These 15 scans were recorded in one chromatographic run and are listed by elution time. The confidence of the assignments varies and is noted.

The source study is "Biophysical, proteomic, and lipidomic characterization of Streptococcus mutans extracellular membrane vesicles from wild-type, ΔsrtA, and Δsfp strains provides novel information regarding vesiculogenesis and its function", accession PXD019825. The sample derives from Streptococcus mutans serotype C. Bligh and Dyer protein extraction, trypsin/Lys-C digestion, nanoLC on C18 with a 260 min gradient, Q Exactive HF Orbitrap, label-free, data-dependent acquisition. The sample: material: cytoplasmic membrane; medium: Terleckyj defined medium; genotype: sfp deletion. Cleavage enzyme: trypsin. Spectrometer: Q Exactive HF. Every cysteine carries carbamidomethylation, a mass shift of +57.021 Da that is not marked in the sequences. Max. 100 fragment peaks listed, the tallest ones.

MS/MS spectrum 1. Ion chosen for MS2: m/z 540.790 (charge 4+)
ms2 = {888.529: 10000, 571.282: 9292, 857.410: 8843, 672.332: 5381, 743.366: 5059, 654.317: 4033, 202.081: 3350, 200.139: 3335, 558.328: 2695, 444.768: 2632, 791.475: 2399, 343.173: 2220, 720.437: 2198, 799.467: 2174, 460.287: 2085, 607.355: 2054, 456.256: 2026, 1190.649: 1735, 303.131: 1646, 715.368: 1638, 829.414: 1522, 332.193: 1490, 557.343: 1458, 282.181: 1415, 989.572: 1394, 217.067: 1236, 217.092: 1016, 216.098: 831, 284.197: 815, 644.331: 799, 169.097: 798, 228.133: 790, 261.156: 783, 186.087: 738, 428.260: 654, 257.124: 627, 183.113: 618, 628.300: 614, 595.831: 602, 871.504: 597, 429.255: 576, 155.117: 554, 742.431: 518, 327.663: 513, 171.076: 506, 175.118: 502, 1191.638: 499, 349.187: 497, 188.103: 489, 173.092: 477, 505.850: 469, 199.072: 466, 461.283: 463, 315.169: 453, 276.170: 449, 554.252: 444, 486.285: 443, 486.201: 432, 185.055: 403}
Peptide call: RGELDTANISNTPALFKANK [almost certain, 99%]
Elemental formula: C93H154N28O31 | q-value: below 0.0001 | Taxon: Streptococcus mutans
Assignments: 261.16: y2, 332.19: y3, 460.29: y4, 607.36: y5, 720.44: y6, 791.48: y7, 888.53: y8, 444.77: y8++, 989.57: y9, 1190.65: y11, 595.83: y11++, 343.17: b3, 456.26: b4, 571.28: b5, 672.33: b6, 743.37: b7, 857.41: b8, 315.17: y3-NH3, 871.50: y8-NH3, 486.29: y9-H2O++, 554.25: b5-NH3, 654.32: b6-H2O, 327.66: b6-H2O++, 628.30: b12-NH3++, 428.26: a4, 644.33: a6, 715.37: a7, 829.41: a8, 169.10: PA internal, 173.09: TA internal, 186.09: AN internal, 188.10: NT-CO internal, 200.14: KA internal, 202.08: SN internal, 216.10: NT internal, 228.13: NI internal, 276.17: FK internal, 282.18: PAL internal, 303.13: SNT internal, 557.34: PALFK internal

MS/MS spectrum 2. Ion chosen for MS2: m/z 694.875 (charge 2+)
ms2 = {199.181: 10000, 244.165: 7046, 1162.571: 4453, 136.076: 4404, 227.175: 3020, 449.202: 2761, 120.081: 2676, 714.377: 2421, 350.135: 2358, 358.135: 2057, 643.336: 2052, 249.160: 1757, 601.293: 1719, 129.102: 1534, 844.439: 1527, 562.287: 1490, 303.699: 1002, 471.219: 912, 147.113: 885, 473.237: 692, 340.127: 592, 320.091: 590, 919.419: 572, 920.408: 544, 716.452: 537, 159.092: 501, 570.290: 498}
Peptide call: IISDFVIQGGDPK [almost certain, 99%]
Elemental formula: C63H101N15O20 | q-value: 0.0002 | Taxon: Streptococcus mutans
Assignments: 147.11: y1, 244.17: y2, 473.24: y5, 601.29: y6, 714.38: y7, 1162.57: y11, 227.18: b2, 129.10: y1-H2O, 199.18: a2, 350.14: SDF internal, 358.14: QGGD internal, 449.20: SDFV internal, 120.08: Imm-F

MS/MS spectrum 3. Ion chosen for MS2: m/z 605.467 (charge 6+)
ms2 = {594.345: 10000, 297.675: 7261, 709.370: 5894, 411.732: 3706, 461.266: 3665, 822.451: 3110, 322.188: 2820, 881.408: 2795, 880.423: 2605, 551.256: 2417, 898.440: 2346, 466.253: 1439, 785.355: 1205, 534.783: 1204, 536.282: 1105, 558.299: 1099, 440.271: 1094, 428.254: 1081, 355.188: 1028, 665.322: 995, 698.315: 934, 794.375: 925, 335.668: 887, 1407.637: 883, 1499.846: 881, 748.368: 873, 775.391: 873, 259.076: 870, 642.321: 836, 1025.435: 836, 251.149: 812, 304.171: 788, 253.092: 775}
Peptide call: ALHDNFSIKEGLM(+15.99)TTIHAYTGDQM(+15.99)VLDGPHRK [highly likely, 90%]
Elemental formula: C157H247N45O50S2 | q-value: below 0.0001 | Taxon: Streptococcus mutans
Assignments: 440.27: y3, 594.35: y5, 297.68: y5++, 709.37: y6, 355.19: y6++, 822.45: y7, 411.73: y7++, 461.27: y8++, 534.78: y9++, 322.19: b3, 551.26: b5, 698.32: b6, 785.36: b7, 898.44: b8, 642.32: b17+++, 880.42: b8-H2O, 881.41: b8-NH3, 251.15: LH internal, 253.09: HD internal

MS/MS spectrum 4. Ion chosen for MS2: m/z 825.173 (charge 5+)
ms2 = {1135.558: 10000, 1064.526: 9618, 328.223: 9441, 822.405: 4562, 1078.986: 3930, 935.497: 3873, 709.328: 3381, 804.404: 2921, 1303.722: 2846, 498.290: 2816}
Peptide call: AANDHLSILEAWSYNDTPYLHDDGDNM(+15.99)INM(+15.99)DNRLR [about even, 60%]
Assignments: 709.33: b7, 822.41: b8, 935.50: b9, 1064.53: b10, 1135.56: b11, 804.40: b8-H2O

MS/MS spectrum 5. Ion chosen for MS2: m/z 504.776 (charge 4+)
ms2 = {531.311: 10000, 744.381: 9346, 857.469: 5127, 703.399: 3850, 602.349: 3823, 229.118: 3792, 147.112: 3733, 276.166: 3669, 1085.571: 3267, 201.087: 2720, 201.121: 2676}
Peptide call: SSGVKDGIIIDIDTAAEAIK [highly likely, 90%]
Elemental formula: C87H150N22O32 | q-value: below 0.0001 | Taxon: Streptococcus mutans
Assignments: 147.11: y1, 531.31: y5, 602.35: y6, 703.40: y7, 744.38: b8, 857.47: b9, 1085.57: b11, 201.09: AE internal, 201.12: ID-CO internal, 229.12: ID internal

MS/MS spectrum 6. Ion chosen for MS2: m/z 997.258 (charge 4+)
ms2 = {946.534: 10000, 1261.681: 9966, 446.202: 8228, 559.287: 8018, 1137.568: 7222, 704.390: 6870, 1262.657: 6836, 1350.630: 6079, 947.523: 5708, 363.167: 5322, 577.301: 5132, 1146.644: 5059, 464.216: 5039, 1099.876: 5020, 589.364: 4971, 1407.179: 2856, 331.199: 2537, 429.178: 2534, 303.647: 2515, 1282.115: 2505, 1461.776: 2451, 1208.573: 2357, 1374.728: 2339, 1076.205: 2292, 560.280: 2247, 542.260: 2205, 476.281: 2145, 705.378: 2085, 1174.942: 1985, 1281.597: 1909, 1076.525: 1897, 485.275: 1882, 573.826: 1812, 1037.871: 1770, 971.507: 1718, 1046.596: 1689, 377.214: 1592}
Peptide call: TNFTLIADGKILHFDETGAYTDTSIDTVNKDIVTTR [highly likely, 90%]
Elemental formula: C175H277N45O61 | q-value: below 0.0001 | Taxon: Streptococcus mutans
Assignments: 377.21: y3, 476.28: y4, 589.36: y5, 704.39: y6, 946.53: y8, 1146.64: y10, 573.83: y10++, 1261.68: y11, 1461.78: y13, 971.51: y17++, 1281.60: y23++, 1174.94: y32+++, 363.17: b3, 464.22: b4, 577.30: b5, 446.20: b4-H2O, 559.29: b5-H2O, 560.28: b5-NH3

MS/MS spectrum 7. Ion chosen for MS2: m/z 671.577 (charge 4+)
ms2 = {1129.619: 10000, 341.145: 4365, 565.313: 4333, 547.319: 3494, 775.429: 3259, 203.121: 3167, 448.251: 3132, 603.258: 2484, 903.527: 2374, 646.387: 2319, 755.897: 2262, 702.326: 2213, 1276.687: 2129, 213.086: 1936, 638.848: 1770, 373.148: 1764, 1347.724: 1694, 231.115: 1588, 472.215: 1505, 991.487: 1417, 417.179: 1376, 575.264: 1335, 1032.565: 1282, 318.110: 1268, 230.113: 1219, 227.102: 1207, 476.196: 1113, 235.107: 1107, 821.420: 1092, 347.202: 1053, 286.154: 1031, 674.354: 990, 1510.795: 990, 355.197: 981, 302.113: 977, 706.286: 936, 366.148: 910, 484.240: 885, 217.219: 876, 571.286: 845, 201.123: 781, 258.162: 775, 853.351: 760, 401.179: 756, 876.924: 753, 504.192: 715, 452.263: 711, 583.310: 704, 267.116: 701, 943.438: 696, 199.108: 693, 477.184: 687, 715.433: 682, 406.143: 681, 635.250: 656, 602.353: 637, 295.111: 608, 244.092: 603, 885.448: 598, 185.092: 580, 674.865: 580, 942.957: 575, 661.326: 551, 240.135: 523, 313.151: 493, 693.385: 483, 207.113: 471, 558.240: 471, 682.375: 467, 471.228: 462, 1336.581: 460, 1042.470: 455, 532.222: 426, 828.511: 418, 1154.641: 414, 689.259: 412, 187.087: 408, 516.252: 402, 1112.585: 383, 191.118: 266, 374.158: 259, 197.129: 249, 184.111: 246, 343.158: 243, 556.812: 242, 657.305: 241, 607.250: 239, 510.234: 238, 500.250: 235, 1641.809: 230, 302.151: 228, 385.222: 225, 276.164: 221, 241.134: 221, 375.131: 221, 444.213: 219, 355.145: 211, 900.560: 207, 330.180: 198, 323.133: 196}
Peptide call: VMADWVPDQMYAFPEKEVVTATR [almost certain, 99%]
Elemental formula: C121H183N29O36S2 | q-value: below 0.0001 | Taxon: Streptococcus mutans
Assignments: 276.16: y2, 347.20: y3, 448.25: y4, 547.32: y5, 646.39: y6, 775.43: y7, 903.53: y8, 452.26: y8++, 1032.57: y9, 1129.62: y10, 565.31: y10++, 1276.69: y11, 638.85: y11++, 1347.72: y12, 1510.80: y13, 755.90: y13++, 821.42: y14++, 885.45: y15++, 942.96: y16++, 991.49: y17++, 661.33: y17+++, 231.12: b2, 302.15: b3, 417.18: b4, 603.26: b5, 702.33: b6, 1042.47: b9, 330.18: y3-NH3, 1112.59: y10-NH3, 203.12: a2, 575.26: a5, 185.09: PD-CO internal, 197.13: VP internal, 199.11: PE-CO internal, 201.12: VT internal, 207.11: YA-CO internal, 213.09: PD internal, 227.10: PE internal, 235.11: YA internal, 244.09: DQ internal, 258.16: WV-CO internal, 267.12: MY-CO internal, 286.15: WV internal, 295.11: MY internal, 302.11: DW internal, 318.11: MAD internal, 341.15: PDQ internal, 355.20: PEK internal, 366.15: MYA internal, 373.15: ADW internal, 375.13: DQM internal, 401.18: DWV internal, 472.22: ADWV internal, 484.24: PEKE internal, 504.19: MADW internal, 583.31: PEKEV internal, 635.25: PDQMY internal, 682.38: PEKEVV internal, 706.29: PDQMYA internal

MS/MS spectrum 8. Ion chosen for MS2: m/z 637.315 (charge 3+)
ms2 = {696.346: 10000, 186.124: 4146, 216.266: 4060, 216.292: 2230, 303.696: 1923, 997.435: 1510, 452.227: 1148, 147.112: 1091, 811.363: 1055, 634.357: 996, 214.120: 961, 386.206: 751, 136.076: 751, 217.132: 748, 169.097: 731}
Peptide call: NVATILTAEADDPFGYGR [highly likely, 90%]
Elemental formula: C84H128N22O29 | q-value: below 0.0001 | Taxon: Streptococcus mutans
Assignments: 452.23: y4, 696.35: y6, 811.36: y7, 997.44: y9, 214.12: b2, 386.21: b4, 186.12: a2, 136.08: Imm-Y

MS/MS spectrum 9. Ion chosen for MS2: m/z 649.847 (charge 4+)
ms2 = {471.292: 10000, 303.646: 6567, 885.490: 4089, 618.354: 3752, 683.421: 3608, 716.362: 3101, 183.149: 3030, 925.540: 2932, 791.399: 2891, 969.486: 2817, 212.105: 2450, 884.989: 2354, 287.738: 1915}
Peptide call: GKKTDEELQPLFAAVTSYFPNIK [about even, 60%]
Assignments: 471.29: y4, 618.35: y5, 969.49: y8

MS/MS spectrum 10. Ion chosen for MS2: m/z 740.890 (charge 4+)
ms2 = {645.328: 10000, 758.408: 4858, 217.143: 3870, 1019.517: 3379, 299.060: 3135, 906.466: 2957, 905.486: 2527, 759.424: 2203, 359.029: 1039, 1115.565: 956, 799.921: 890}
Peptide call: GDPLRKETFALLAADETLNFIGNVEAR [about even, 60%]
Assignments: 645.33: y6, 758.41: y7, 905.49: y8, 1019.52: y9, 1115.57: b10, 799.92: b15++, 906.47: b17-NH3++

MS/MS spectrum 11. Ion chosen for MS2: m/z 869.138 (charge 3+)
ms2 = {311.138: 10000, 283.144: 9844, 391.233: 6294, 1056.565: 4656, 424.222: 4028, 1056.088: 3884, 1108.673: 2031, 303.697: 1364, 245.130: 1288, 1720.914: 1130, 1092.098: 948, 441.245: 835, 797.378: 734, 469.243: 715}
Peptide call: YFLAPGSNIQEAIKNLDLNIPFK [about even, 60%]
Assignments: 391.23: y3, 1056.09: y19++, 311.14: b2, 424.22: b3, 1056.57: y9-NH3, 283.14: a2, 245.13: PF internal, 469.24: PGSNI internal

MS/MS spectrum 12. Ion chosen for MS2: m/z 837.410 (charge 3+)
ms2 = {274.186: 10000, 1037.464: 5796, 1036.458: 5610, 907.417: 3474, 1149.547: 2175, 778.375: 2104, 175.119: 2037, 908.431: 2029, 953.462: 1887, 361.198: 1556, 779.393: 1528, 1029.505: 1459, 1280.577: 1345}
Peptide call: MDIKQVTETIAMIEEQNFDVR [highly likely, 90%]
Elemental formula: C107H176N28O37S2 | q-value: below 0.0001 | Taxon: Streptococcus mutans
Assignments: 175.12: y1, 274.19: y2, 778.38: y6, 907.42: y7, 1036.46: y8, 1149.55: y9, 1280.58: y10, 1037.46: y8 M+1

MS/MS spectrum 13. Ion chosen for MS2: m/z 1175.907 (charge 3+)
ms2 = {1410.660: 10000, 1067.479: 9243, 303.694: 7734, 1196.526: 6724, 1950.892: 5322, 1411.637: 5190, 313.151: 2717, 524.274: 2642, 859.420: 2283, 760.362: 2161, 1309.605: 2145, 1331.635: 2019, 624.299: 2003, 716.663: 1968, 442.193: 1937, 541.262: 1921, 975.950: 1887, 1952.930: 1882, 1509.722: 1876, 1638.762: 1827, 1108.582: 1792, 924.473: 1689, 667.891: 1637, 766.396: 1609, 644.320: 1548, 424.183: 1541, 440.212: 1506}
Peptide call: AGGVAEFQVTELEMIPQSEVTLEGEDLETFEK [highly likely, 90%]
Elemental formula: C154H241N35O57S | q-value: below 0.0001 | Taxon: Streptococcus mutans
Assignments: 524.27: y4, 766.40: y6, 1067.48: y9, 1196.53: y10, 1309.61: y11, 1410.66: y12, 1509.72: y13, 1638.76: y14, 1950.89: y17, 975.95: y17++, 760.36: b8, 859.42: b9, 1331.64: b13, 442.19: PQSE internal

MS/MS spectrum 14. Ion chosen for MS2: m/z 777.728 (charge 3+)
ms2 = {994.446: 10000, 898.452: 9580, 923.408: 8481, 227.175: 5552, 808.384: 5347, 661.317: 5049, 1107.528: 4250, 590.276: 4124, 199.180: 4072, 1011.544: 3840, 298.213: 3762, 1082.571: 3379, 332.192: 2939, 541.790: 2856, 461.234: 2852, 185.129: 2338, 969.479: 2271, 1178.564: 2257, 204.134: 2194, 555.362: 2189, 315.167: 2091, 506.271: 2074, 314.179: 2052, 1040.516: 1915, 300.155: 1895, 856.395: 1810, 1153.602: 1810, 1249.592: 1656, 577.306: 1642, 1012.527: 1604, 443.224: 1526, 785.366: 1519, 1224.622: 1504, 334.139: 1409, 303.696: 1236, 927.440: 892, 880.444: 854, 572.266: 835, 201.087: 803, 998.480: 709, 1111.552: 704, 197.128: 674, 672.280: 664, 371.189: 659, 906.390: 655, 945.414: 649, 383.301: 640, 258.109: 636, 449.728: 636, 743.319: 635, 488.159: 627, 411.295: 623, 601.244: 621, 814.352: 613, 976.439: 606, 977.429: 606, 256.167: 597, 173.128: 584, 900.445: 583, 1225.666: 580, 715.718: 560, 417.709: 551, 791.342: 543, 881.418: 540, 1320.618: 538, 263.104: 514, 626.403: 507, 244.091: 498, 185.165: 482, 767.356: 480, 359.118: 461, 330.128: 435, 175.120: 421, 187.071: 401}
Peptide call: ILAIEDQDLAAALADFAEEQGK [almost certain, 99%]
Elemental formula: C102H163N25O37 | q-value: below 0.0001 | Taxon: Streptococcus mutans
Assignments: 204.13: y2, 332.19: y3, 461.23: y4, 590.28: y5, 661.32: y6, 808.38: y7, 923.41: y8, 994.45: y9, 1107.53: y10, 1178.56: y11, 1249.59: y12, 227.18: b2, 298.21: b3, 411.30: b4, 898.45: b8, 1011.54: b9, 1082.57: b10, 1153.60: b11, 314.18: y3-H2O, 315.17: y3-NH3, 443.22: y4-H2O, 572.27: y5-H2O, 906.39: y8-NH3, 976.44: y9-H2O, 977.43: y9-NH3, 880.44: b8-H2O, 881.42: b8-NH3, 199.18: a2, 383.30: a4, 185.13: LA internal, 187.07: AD internal, 201.09: AE internal, 244.09: DQ internal, 256.17: LAA internal, 258.11: EQ internal, 263.10: DF internal, 300.16: DLA internal, 330.13: AEE internal, 334.14: ADF internal, 359.12: DQD internal, 371.19: DLAA internal, 488.16: EDQD internal

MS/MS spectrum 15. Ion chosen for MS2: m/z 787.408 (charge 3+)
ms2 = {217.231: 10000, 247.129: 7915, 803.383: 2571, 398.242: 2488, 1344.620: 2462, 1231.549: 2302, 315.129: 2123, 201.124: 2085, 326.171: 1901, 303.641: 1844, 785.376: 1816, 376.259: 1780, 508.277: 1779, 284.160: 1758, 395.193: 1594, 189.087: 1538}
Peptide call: STGDTIEVNAENLLETLSILID [about even, 60%]
Assignments: 247.13: y2, 189.09: b2, 803.38: b8, 1231.55: b12, 1344.62: b13, 785.38: b8-H2O, 201.12: LS internal, 315.13: NAE internal